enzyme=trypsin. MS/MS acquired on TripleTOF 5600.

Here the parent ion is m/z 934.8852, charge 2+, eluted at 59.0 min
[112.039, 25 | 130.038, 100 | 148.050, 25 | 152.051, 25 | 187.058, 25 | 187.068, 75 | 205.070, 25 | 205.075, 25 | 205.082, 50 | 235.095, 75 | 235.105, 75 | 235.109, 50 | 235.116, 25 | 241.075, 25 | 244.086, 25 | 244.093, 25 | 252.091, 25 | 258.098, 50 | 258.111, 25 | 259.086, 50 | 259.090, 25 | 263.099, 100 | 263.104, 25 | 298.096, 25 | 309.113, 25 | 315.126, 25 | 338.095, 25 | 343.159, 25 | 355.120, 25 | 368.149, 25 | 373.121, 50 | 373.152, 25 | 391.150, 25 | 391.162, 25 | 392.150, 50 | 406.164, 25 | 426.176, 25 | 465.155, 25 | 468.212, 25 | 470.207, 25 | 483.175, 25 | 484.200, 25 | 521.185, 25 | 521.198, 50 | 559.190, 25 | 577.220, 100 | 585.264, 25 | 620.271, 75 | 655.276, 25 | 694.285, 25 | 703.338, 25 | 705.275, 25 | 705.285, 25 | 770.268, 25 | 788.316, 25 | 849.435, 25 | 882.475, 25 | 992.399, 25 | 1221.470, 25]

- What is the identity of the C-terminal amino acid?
  E (glutamate).

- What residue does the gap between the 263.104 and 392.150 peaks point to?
  With a residue mass of 129.043, glutamate (E) matches the gap of 129.046.

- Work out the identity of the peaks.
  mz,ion
205.082,y2
235.109,a2
244.093,int. GEG
258.111,int. GAE
263.104,b2
391.150,y4
392.150,b3
406.164,int. FEE
521.185,b4
559.190,y6-H2O
577.220,y6
620.271,b5
705.275,y8
992.399,y11
1221.470,b12

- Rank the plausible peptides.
  * DFEEVGAESAEGAGEGEGE (99%)

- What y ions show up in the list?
  y2, y4, y6, y8 and y11.

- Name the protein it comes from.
  Tubulin alpha-2 chain (TUBA2, P09205), residues 431 to 449; number of other genes with the same peptide: 2.